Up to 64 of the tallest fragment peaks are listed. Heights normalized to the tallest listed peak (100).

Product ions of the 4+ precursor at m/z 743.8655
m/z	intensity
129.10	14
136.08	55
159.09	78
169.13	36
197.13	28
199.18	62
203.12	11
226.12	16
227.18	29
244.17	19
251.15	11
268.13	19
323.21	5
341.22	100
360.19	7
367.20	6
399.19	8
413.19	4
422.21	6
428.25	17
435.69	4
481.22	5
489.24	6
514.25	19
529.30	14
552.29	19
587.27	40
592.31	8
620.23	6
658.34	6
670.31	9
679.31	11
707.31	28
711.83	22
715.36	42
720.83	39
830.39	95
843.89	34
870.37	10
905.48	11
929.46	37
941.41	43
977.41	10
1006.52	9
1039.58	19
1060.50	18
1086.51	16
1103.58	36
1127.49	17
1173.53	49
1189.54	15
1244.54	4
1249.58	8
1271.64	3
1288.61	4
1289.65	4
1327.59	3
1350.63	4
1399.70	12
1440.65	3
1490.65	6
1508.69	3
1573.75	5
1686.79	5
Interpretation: ILPVYEQGSHFQPSTVEMVDGETSPPK (99%)
Modifications: none
Molecular formula: C132H202N32O44S
Mass error: +1.9 ppm
Backbone bonds with an ion: 14 of 26
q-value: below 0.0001
Taxon: Homo sapiens
Measured neutral mass: 2971.433 Da
Fragment ions:
y2 +PK: 244.17
y3 +P: 341.22
y4 +S: 428.25
y5 +T: 529.30
y6 +E: 658.34
y7 +G: 715.36
y8 +D: 830.39
y9 +V: 929.46
y10 +M: 1060.50
y11 +E: 1189.54
y12 +V: 1288.61
y15 +PST: 1573.75
b2 +IL: 227.18
b11: 1271.64
b12 +Q: 1399.70
y1-H2O: 129.10
y3-H2O: 323.21
a2: 199.18
int(PV-CO): 169.13
int(PV): 197.13
int(QP): 226.12
int(PVY): 360.19
int(PVYE): 489.24
int(PSTVE): 514.25
immonium Y: 136.08

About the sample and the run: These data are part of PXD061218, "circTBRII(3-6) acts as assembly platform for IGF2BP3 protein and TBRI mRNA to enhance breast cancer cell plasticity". The sample under study is from Homo sapiens. The sample: strain: MDA-MB-231; material: cell lysate; extract: RNA pull-down with biotinylated antisense probe, on-bead tryptic digest. Digestion of the proteins employed trypsin. Recorded with HCD fragmentation (instrument: Orbitrap Exploris 480).